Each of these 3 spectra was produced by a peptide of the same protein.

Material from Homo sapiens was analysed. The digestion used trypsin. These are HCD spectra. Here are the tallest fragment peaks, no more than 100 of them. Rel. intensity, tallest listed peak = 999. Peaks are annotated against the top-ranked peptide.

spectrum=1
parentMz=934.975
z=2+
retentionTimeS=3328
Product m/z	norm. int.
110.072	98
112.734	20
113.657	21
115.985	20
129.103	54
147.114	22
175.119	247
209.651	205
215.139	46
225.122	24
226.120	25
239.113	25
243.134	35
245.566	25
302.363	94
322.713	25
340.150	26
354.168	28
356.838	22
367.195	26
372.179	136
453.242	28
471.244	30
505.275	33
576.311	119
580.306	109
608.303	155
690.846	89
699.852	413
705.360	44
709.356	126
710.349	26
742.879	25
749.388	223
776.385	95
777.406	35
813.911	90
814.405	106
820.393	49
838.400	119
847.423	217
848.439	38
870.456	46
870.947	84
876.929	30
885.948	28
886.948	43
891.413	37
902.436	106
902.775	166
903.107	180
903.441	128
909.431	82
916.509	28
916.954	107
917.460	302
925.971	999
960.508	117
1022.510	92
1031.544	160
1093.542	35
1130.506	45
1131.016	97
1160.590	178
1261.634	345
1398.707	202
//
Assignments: 925.971 precursor-18^2 | 699.852 y13^2 | 1261.634 y12 | 175.119 y1 | 749.388 y14^2 | 847.423 y8 | 1398.707 y13 | 1160.590 y11 | 1031.544 y10 | 608.303 b5 | 372.179 b3 | 709.356 b6 | 838.400 b7 | 576.311 y5 | 960.508 y9 | 580.306 a5 | 110.072 immonium H | 776.385 y7 | 1022.510 b9 | 813.911 y15^2 | 690.846 y13-18^2 | 909.431 b8 | 820.393 b7-18 | 870.456 y16^2 | 215.139 a2 | 705.360 y6 | 891.413 b8-18 | 1093.542 b10 | 243.134 b2 | 505.275 y4 | 471.244 b4 | 354.168 b3-18 | 453.242 b4-18 | 239.113 int HT | 225.122 b2-18
Leading candidate: ELEVHTEALAAEASKDR - 99%

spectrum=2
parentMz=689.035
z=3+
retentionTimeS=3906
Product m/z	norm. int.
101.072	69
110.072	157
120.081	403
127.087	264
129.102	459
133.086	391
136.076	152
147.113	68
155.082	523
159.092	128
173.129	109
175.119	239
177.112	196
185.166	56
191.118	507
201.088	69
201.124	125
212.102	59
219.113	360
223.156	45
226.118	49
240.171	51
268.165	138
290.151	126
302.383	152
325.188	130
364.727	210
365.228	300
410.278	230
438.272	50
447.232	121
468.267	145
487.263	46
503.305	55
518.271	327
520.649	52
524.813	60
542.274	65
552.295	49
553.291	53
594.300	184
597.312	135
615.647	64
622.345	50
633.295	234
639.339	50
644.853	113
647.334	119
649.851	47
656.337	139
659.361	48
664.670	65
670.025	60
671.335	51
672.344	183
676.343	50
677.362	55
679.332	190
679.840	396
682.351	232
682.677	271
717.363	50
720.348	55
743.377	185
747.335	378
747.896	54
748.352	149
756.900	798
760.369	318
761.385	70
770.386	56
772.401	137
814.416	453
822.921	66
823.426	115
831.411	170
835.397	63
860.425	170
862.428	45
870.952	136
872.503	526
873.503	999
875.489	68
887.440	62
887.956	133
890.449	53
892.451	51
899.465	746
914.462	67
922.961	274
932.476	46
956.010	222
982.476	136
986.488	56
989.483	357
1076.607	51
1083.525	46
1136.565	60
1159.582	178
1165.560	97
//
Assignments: 756.900 y14^2 | 899.465 y17^2 | 155.082 b2 | 814.416 y15^2 | 989.483 y9 | 760.369 y6 | 127.087 a2 | 175.119 y1 | 410.278 a5 | 956.010 y18^2 | 1159.582 y11 | 831.411 y7 | 110.072 immonium H | 136.076 immonium Y | 468.267 y4 | 268.165 b3 | 870.952 y16^2 | 597.312 y5 | 325.188 b4 | 290.151 y5-18^2 | 644.853 b14-17^2 | 761.385 b8-17 | 101.072 immonium Q | 887.440 b18-18^2 | 670.025 y19^3 | 747.896 y14-18^2 | 553.291 b6 | 1076.607 b11 | 240.171 a3 | 438.272 b5
Leading candidate: GPLGIDPQKGIGTAYEGHVR - 99%

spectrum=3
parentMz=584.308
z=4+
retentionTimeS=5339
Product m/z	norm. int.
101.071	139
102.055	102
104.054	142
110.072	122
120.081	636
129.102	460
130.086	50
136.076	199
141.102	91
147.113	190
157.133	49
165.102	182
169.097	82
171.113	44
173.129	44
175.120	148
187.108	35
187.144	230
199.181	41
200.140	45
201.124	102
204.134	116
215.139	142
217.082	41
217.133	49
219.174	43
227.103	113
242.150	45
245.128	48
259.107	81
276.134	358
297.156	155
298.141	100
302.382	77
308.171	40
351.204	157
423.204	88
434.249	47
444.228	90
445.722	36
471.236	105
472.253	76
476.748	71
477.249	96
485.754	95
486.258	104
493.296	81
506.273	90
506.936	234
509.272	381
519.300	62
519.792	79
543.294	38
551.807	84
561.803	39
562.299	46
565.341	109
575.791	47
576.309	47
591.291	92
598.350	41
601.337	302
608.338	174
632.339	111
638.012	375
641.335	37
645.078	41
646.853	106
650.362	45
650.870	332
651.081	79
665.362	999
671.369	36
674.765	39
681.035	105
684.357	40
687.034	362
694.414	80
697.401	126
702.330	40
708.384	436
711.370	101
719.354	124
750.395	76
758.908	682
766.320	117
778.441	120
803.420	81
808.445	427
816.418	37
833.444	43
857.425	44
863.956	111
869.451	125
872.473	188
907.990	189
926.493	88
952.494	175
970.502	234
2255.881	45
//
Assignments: 758.908 y13^2 | 120.081 immonium F | 708.384 y12^2 | 808.445 y14^2 | 638.012 y17^3 | 687.034 y18^3 | 276.134 b2 | 650.870 y11^2 | 601.337 y10^2 | 907.990 y16^2 | 872.473 y15^2 | 297.156 int PAQ | 175.120 y1 | 101.071 immonium Q | 719.354 b6 | 863.956 y15-17^2 | 102.055 immonium E | 591.291 b5 | 444.228 int QFPA | 506.273 y13^3 | 423.204 b3 | 493.296 y8^2 | 259.107 b2-17 | 750.395 y13-17^2 | 434.249 y11^3 | 702.330 b6-17
Leading candidate: FQFPAQVTDVSENAKDLIRR - 99%

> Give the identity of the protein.
Serine/threonine-protein kinase MRCK alpha (CDC42BPA, Q5VT25).